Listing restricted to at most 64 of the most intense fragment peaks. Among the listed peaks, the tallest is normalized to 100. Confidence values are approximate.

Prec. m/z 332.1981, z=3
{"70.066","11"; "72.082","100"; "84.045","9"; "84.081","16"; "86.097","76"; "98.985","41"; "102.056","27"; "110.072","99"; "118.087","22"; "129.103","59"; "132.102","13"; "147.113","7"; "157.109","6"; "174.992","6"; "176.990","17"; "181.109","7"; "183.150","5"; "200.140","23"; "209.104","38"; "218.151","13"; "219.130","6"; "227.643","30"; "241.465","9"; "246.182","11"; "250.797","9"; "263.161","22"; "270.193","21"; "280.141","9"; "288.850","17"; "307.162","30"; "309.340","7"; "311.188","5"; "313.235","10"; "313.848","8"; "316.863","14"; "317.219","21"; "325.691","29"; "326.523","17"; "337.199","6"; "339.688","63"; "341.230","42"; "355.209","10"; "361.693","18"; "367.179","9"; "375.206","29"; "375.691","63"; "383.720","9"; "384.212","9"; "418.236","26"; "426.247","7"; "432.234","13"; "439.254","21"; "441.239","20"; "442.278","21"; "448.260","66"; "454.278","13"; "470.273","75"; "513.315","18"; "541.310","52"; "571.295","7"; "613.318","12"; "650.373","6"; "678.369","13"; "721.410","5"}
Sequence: RLAEAHAKV
Posterior probability: 0.99
PTMs: none
Calculated mass: 993.5720 Da
Precursor mass error: +0.5 ppm
Share of listed intensity explained: 61%
Backbone bonds with an ion: 7 of 8
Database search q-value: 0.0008
Protein match: DNA replication licensing factor MCM4 (MCM4, P33991)
Protein positions: 739-747
Species: Homo sapiens
Order not fixed by the main ion series: R1-L2
Fragment annotation:
m/z 72.082: imm(V)
m/z 84.045: imm(E-H2O)
m/z 84.081: imm(K-NH3)
m/z 86.097: imm(L/I)
m/z 102.056: imm(E)
m/z 110.072: imm(H)
m/z 118.087: y1
m/z 181.109: internal AH-CO
m/z 200.140: internal AK
m/z 209.104: internal AH
m/z 219.130: y4-NH3 2+
m/z 227.643: y4 2+
m/z 246.182: y2
m/z 263.161: y5 2+
m/z 270.193: b2
m/z 280.141: internal AHA
m/z 313.235: a3
m/z 317.219: y3
m/z 326.523: p-NH3 3+
m/z 337.199: internal HAK
m/z 339.688: b6 2+
m/z 341.230: b3
m/z 375.206: b7 2+
m/z 439.254: b8 2+
m/z 442.278: a4
m/z 454.278: y4
m/z 470.273: b4
m/z 513.315: a5
m/z 541.310: b5
m/z 650.373: a6
m/z 678.369: b6

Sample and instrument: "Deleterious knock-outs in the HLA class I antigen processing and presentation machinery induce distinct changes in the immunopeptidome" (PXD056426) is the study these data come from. The sample was sourced from Homo sapiens. Sample details: strain: HAP1; material: cultured cells; extract: HLA class I immunopeptides (W6/32 immunoprecipitation). The peptides were measured without protease digestion. Fragmentation by HCD; spectra measured on Q Exactive HF.